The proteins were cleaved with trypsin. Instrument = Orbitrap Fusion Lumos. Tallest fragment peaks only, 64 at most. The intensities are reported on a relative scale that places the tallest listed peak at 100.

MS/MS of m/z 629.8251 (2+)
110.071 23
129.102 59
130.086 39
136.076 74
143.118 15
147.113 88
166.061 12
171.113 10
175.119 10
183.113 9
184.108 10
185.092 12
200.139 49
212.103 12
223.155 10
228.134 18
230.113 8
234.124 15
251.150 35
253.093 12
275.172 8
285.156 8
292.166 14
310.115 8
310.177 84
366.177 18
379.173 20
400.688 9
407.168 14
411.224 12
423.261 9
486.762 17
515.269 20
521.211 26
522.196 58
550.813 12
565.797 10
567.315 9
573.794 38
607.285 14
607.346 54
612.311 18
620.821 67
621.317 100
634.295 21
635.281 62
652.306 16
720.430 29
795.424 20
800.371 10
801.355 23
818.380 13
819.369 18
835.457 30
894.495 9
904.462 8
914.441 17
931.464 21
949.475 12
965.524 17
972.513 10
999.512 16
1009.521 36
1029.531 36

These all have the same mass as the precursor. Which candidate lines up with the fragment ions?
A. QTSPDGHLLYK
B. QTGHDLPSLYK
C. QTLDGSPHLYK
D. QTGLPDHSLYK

Option B: QTGHDLPSLYK. The matched b and y ions number 8 for A, 14 for B, 8 for C and 10 for D.

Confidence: 99%
Marked peaks:
110.071: imm H
129.102: y1-18
130.086: y1-17
136.076: imm Y
147.113: y1
185.092: PS internal
212.103: b2-18
230.113: b2
253.093: HD internal
292.166: y2-18
310.115: GHD internal
310.177: y2
366.177: b7-18^2
407.168: b4-17
423.261: y3
486.762: y8^2
515.269: y9^2
521.211: b5-18
522.196: b5-17
565.797: y10^2
607.346: y5
620.821: precursor-18^2
621.317: precursor-17^2
634.295: b6-18
635.281: b6-17
652.306: b6
720.430: y6
818.380: b8-18
819.369: b8-17
835.457: y7
931.464: b9-18
949.475: b9
972.513: y8
1029.531: y9
Probable co-eluting peptide: LHDVVEGVTYK (2+, m/z 630.33): b2 251.150, y3 411.224, y5 567.315, y7 795.424, y8 894.495, y9 1009.521